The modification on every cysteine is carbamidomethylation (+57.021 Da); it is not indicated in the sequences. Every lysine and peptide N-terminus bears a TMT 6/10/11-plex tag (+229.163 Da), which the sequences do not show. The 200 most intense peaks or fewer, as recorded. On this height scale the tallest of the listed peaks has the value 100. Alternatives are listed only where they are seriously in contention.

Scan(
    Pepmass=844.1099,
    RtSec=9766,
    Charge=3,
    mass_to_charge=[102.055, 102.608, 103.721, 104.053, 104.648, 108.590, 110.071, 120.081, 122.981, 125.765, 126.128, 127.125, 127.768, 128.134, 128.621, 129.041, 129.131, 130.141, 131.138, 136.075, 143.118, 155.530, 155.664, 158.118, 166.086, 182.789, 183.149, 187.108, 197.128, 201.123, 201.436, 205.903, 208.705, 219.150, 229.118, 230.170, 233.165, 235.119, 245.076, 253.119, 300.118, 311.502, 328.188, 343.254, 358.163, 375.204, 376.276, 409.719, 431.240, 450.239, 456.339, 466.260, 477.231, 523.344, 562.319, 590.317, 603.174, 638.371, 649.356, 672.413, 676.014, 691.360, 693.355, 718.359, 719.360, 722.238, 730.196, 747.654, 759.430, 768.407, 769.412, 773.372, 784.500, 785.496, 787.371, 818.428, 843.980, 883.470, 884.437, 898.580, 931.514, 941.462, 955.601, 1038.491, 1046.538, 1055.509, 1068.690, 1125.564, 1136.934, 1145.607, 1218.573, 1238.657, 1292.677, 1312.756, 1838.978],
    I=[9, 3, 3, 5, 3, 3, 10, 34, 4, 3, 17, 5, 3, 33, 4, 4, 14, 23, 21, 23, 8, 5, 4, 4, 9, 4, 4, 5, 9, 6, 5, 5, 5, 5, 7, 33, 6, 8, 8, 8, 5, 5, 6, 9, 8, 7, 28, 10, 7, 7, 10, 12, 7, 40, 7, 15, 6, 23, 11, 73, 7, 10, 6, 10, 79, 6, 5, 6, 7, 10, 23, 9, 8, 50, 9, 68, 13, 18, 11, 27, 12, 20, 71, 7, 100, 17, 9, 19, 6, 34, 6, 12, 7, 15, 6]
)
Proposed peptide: LLTDILGIEDYNGDMDFK [firm]
Mods: only the fixed ones
Precursor error: +0.0 ppm
Share of listed intensity explained: 49%
Backbone bonds with an ion: 15 of 17
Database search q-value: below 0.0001
From protein: polyribonucleotide nucleotidyltransferase (PNPT1, A0ABI7VQZ0)
Location: 513-530
Organism: Felis catus
Measured neutral mass: 2529.308 Da
Stretches of unproven order: T3-D4, E9-D10
Marked peaks: immonium E at 102.06, immonium M at 104.05, immonium F at 120.08, tag reporter at 126.13, tag reporter at 127.13, tag reporter at 128.13, tag reporter at 129.13, tag reporter at 130.14, tag reporter at 131.14, immonium Y at 136.08, int DI-CO at 201.12, int DI at 229.12, tag ion at 230.17, int ED at 245.08, b1 at 343.25, int IED at 358.16, y1 at 376.28, b2 at 456.34, y2 at 523.34, y3 at 638.37, b4 at 672.41, y4 at 769.41, b5 at 785.50, y5 at 884.44, b6 at 898.58, y6 at 941.46, b7 at 955.60, y7 at 1055.51, b8 at 1068.69, y8 at 1218.57, b10 at 1312.76

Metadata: Taxonomy: Felis catus. Peptides were generated by digestion with trypsin. Acquired on Orbitrap Fusion Lumos.